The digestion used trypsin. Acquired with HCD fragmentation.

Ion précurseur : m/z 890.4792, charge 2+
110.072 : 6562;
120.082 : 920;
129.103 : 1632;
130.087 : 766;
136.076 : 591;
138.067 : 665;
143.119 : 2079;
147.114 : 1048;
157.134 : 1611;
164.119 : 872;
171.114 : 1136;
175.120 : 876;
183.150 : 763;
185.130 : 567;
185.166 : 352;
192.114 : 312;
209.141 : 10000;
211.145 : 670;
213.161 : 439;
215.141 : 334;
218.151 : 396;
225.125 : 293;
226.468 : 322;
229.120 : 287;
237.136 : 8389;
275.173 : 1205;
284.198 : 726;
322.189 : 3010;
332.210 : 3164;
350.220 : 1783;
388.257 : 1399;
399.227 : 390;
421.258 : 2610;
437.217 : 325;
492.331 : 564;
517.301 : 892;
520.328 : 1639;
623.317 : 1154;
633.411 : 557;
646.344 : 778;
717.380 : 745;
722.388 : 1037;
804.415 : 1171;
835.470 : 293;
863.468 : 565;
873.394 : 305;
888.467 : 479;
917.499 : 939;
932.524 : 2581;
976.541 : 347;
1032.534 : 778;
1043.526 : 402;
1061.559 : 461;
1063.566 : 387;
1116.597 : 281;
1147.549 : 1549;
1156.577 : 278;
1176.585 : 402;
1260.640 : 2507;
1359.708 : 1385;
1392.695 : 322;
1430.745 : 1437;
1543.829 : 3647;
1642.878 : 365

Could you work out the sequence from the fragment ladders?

Precursor neutral mass is 1778.944 Da (m/z 890.4792, charge state 2+).

y ladder (C-terminus first), start = water + proton (19.018):
y1 147.114: +128.096 = K
y2 218.151: +71.037 = A
y3 275.173: +57.022 = G
y4 388.257: +113.084 = L/I
y5 517.301: +129.044 = E
y6 646.344: +129.043 = E
y7 717.380: +71.036 = A
y8 804.415: +87.035 = S
y9 917.499: +113.084 = L/I
y10 1032.534: +115.035 = D
y11 1147.549: +115.015 = D
y12 1260.640: +113.091 = L/I
y13 1359.708: +99.068 = V
y14 1430.745: +71.037 = A
y15 1543.829: +113.084 = L/I
Delta mass, final y ion to intact peptide (MH+): 236.12 = maybe H + V; order not shown

b ions, from the N-terminus, starting at a proton (1.007):
b2 237.136: +236.129 = maybe H + V; order not shown
b3 350.220: +113.084 = L/I
b4 421.258: +71.038 = A
b5 520.328: +99.070 = V
b6 633.411: +113.083 = L/I
b8 863.468: +230.057 = a mass that would fit D + D
b(n) 1392.695: +529.227 = unidentified residues

Result: [236.129]LAVLDDLSAEELGAK, incomplete where a mass is shown. I and L are not distinguished.

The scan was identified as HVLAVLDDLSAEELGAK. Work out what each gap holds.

- HV: calculated 236.127, observed 236.129
Its calculated mass is 1778.941 Da, and the precursor gives 1778.944.

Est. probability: 99%
Ions assigned:
209.141: a2
237.136: b2
110.072: immonium H
1543.829: y15
332.210: b3-H2O
421.258: b4
1260.640: y12
143.119: int. AV-CO
350.220: b3
520.328: b5
129.103: y1-H2O
157.134: int. LA-CO
1147.549: y11
1430.745: y14
388.257: y4
1359.708: y13
275.173: y3
804.415: y8
171.114: int. AV
147.114: y1
917.499: y9
517.301: y5
646.344: y6
1032.534: y10
130.087: y1-NH3
717.380: y7
284.198: int. VLA
185.130: int. LA
863.468: b8
492.331: a5
633.411: b6
213.161: int. VL
218.151: y2
399.227: int. AVLD
185.166: int. VL-CO
1392.695: b13
835.470: a8
229.120: int. LD